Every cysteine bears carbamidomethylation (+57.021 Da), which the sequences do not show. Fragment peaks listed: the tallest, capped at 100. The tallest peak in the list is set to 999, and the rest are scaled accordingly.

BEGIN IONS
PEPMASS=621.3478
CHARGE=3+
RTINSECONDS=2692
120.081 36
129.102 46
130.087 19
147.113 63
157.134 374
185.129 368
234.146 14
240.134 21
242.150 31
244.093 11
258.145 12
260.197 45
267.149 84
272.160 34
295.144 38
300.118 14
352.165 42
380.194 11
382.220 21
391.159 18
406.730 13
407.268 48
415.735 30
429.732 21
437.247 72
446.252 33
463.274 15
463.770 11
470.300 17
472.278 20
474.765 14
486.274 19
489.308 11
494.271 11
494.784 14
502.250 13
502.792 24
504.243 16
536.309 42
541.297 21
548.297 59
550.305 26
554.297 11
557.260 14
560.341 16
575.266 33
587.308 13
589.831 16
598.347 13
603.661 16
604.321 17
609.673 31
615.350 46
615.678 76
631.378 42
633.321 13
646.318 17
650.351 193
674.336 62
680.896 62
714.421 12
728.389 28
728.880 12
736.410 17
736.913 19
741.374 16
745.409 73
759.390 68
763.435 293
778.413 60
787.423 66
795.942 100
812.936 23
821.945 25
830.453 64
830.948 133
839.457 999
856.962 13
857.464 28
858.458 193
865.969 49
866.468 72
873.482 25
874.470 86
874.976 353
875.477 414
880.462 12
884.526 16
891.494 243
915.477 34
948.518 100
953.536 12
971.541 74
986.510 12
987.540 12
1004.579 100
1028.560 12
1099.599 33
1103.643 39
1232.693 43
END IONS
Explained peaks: 147.113: y1 +K, 260.197: y2 +L, 407.268: y3 +F, 536.309: y4 +E, 650.351: y5 +N, 763.435: y6 +L, 382.220: y6(2+), 891.494: y7 +Q, 446.252: y7(2+), 1004.579: y8 +L, 502.792: y8(2+), 1103.643: y9 +V, 1232.693: y10 +E, 680.896: y11(2+) +K, 795.942: y13(2+) +TE, 839.457: y14(2+) +S, 874.976: y15(2+) +A, 185.129: b2 +LA, 272.160: b3 +S, 502.250: b5 +TE, 759.390: b7 +KE, 380.194: b7(2+), 858.458: b8 +V, 429.732: b8(2+), 971.541: b9 +L, 486.274: b9(2+), 1099.599: b10 +Q, 550.305: b10(2+), 728.389: b13(2+) +LNE, 129.102: y1-H2O, 130.087: y1-NH3, 633.321: y5-NH3, 873.482: y7-H2O, 874.470: y7-NH3, 437.247: y7-H2O(2+), 736.410: y12-H2O(2+), 787.423: y13-NH3(2+), 830.453: y14-H2O(2+), 830.948: y14-NH3(2+), 865.969: y15-H2O(2+), 866.468: y15-NH3(2+), 741.374: b7-H2O, 953.536: b9-H2O, 541.297: b10-H2O(2+), 157.134: a2, 615.350: p-H2O(3+), 615.678: p-NH3(3+), 240.134: int EK-H2O, 242.150: int LQ, 244.093: int NE, 258.145: int EK, 391.159: int NEF, 470.300: int KEVL, 504.243: int LNEF, 120.081: imm. F, 736.913: y12-H2O(2+) 13C, 875.477: y15(2+) 13C
Leading candidate: LASTEKEVLQLNEFLK, probability 0.99
Mods: none
Calculated monoisotopic mass: 1861.0197 Da
Mass error: +1.0 ppm
Bond coverage: 14 of 15
Order not shown by the fragments: T4-E5

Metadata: Conditions of this sample: run type: standard. Which fragmentation method? HCD. These are synthetic peptides, not a digest.